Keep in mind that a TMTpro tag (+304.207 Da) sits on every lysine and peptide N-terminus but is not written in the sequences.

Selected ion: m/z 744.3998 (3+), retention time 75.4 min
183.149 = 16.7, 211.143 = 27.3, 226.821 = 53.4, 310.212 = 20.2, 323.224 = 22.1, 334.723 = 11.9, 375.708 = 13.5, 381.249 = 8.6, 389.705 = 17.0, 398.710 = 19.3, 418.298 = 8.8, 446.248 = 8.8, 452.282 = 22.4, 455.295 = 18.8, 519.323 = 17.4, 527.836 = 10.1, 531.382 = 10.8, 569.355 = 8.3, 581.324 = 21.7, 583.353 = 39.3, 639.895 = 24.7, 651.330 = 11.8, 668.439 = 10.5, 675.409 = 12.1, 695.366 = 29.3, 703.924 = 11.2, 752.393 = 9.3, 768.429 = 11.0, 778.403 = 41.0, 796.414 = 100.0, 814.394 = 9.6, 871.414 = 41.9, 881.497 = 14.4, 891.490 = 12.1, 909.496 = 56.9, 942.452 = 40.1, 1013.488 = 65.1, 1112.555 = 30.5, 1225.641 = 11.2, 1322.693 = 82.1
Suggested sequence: FENTIPLVAAGYNAGPHR
Confidence in the match: 99%
Formula: C95[13C]7H156N26[15N]2O28
Calculated monoisotopic mass: 2230.1819 Da
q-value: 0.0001
Organism: Bdellovibrio bacteriovorus
Precursor neutral mass: 2230.178 Da
Peak labels: {"796.414": "b4", "1322.693": "y13", "1013.488": "y10", "909.496": "b5", "871.414": "y8", "778.403": "b4-H2O", "942.452": "y9", "1112.555": "y11", "695.366": "b3", "211.143": "internal-IP", "452.282": "b1", "581.324": "b2", "310.212": "internal-PLV", "183.149": "internal-IP-CO", "881.497": "a5", "891.490": "b5-H2O", "651.330": "y6", "1225.641": "y12", "814.394": "y7", "381.249": "internal-PLVA"}

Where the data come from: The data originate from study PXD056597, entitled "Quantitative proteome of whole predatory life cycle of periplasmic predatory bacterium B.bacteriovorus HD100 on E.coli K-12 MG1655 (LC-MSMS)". Origin (species): Bdellovibrio bacteriovorus HD100. Peptides were produced with trypsin as the protease. Spectra were acquired on Orbitrap Fusion Lumos.